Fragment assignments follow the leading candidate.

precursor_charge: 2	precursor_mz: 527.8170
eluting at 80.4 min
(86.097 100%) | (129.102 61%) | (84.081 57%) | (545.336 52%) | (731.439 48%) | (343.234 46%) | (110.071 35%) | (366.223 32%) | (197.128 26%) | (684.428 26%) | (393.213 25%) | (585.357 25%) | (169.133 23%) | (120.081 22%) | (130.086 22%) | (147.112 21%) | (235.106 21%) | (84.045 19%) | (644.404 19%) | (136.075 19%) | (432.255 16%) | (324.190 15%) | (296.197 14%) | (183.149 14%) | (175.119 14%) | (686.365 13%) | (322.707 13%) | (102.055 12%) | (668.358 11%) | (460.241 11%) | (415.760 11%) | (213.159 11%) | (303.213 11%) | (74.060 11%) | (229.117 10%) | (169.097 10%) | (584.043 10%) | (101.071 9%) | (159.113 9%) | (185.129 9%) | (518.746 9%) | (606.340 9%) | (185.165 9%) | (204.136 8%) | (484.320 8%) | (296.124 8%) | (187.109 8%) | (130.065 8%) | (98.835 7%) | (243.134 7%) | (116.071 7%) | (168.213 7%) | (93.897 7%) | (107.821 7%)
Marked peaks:
y1 +K: 147.112
y2 +R: 303.213
y3 +E: 432.255
y4 +I: 545.336
y5 +V: 644.404
y5²⁺: 322.707
y6 +S: 731.439
y6²⁺: 366.223
y7²⁺ +V: 415.760
b3 +[Gln->pyro-Glu]-QLV: 324.190
y1-H2O: 129.102
y1-NH3: 130.086
b4-H2O: 393.213
b6-NH3: 606.340
a1: 84.045
a2: 197.128
a3: 296.197
VS-CO internal: 159.113
VS-H2O internal: 169.097
LV-CO internal: 185.165
VS internal: 187.109
LV internal: 213.159
IE internal: 243.134
Imm-K-NH3: 84.081
Imm-L/I: 86.097
Imm-Q: 101.071
Imm-E: 102.055
Candidate sequences: {"[Gln->pyro-Glu]-QLVSVIERK": "very strong"}
Mods: cyclisation to pyroglutamate on the N-terminus
Molecular formula: C47H83N13O14
Monoisotopic mass: 1053.6182 Da
Mass error: +1.1 ppm
Intensity explained: 62%
Bond coverage: 7 of 8
Neutral mass: 1053.619 Da

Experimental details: organism=Bacillus atrophaeus ATCC 9372. Recorded for this sample: strain: ATCC 9372; material: spores; extract: SDS-PAGE single band, trypsin digest. enzyme=trypsin. Instrument: Q Exactive HF.